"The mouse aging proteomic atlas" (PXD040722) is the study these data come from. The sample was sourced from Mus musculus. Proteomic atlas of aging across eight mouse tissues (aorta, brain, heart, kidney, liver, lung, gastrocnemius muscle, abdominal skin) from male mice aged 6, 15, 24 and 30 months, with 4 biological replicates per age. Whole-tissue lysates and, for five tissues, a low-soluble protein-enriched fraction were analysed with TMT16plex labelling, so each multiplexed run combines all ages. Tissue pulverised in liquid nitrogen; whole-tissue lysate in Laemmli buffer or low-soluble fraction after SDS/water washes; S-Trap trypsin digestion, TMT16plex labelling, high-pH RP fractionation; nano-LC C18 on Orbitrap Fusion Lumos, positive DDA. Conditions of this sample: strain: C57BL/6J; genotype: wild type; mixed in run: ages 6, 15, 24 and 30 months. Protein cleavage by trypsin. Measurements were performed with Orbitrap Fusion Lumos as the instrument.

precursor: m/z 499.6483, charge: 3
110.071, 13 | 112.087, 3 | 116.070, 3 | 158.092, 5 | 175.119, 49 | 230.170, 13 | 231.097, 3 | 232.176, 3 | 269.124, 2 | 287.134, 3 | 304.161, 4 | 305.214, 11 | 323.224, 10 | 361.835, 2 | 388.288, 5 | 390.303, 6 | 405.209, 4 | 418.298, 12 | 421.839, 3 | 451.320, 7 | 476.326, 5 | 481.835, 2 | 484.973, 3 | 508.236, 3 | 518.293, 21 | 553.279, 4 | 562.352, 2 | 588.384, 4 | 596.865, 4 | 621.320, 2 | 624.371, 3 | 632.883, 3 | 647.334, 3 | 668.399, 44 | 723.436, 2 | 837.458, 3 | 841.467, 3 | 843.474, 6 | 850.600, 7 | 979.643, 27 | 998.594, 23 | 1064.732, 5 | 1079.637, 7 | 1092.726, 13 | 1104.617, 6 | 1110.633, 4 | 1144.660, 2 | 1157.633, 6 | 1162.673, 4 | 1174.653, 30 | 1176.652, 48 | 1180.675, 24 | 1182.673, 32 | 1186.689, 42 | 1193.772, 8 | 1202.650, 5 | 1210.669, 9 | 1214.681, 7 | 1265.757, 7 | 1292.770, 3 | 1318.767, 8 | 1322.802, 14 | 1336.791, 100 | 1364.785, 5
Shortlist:
* [+304.2071]-IK[+304.2071]ELTER (confidence 0.99)
Mods: a TMTpro tag on the N-terminus and a TMTpro tag on K2 | Formula: C54[13C]14H119N13[15N]4O19 | Monoisotopic mass: 1495.9219 Da | Bonds covered: 6 of 6 | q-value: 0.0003 | Protein's organism: Mus musculus
Assigned peaks: 175.12 (y(1)) | 979.64 (b(3)) | 518.29 (y(4)) | 1092.73 (b(4)) | 418.30 (b(1)) | 305.21 (intact tag) | 1193.77 (b(5)) | 1079.64 (y(6)) | 850.60 (b(2)) | 390.30 (a(1)) | 1064.73 (a(4)) | 158.09 (y(1)-NH3) | 304.16 (y(2)) | 405.21 (y(3)) | 588.38 (b(5)-H2O^2) | 287.13 (y(2)-NH3) | 647.33 (y(5)) | 112.09 (Imm-R-NH3)